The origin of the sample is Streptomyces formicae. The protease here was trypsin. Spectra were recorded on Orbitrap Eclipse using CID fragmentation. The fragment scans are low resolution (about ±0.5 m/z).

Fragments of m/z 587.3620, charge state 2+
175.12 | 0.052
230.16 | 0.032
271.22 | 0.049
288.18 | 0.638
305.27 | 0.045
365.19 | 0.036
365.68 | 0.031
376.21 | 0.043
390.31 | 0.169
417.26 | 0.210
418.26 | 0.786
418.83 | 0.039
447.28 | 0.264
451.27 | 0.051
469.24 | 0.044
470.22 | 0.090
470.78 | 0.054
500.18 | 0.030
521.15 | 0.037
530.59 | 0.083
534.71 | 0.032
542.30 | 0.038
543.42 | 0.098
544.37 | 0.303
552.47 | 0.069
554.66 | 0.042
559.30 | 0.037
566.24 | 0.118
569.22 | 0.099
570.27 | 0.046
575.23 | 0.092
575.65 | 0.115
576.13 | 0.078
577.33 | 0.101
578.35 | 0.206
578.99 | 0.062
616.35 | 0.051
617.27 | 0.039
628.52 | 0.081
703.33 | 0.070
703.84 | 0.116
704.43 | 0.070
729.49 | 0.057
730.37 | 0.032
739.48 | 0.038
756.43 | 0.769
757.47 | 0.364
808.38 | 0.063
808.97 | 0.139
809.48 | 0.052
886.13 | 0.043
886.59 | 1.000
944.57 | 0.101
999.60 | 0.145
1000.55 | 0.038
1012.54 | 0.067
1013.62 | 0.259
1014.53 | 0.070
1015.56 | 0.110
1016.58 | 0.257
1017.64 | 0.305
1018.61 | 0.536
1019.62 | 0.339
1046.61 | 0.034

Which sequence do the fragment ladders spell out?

Precursor: m/z 587.3620; charge: 2+; neutral mass: 1172.709 Da.

Here is the y series, read from the C-terminus and starting from water plus a proton (19.018):
y1 175.12: +156.10 = R
y2 288.18: +113.06 = L/I
y3 417.26: +129.08 = E
y(n) 756.43: +339.17 = a stretch of undetermined residues
From the final y ion to the whole peptide (MH+): 417.29 = L/I with the terminal +304.21

The b-ion series, read from the N-terminus, with a start of 1.007 (one proton):
b1 418.26: +417.25 = L/I with the terminal +304.21
b3 628.52: +210.26 = a mass that would fit L/I + P
b5 886.59: +258.07 = a gap consistent with E + E
b6 999.60: +113.01 = L/I
Delta (MH+ - H2O - last b): 156.11 = R

Joining the ladders at b 628.52 and y 417.26: 128.94 = E

That gives [TMTpro]-L[210.26]EELR; these steps do not settle the rest. Any L could be I.

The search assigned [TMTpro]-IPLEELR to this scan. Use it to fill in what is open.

The gap of 210.26 is PL, calculated 210.137.
The whole peptide comes to 1172.709 Da, against 1172.709 measured.

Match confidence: 99%
Explained peaks: y1 at 175.12; y2-NH3 at 271.22; y2 at 288.18; a1 at 390.31; y3 at 417.26; b1 at 418.26; prec-H2O^2+ at 578.35; b3 at 628.52; a4 at 729.49; y6 at 756.43; b5 at 886.59; b6 at 999.60; b6 isotope at 1000.55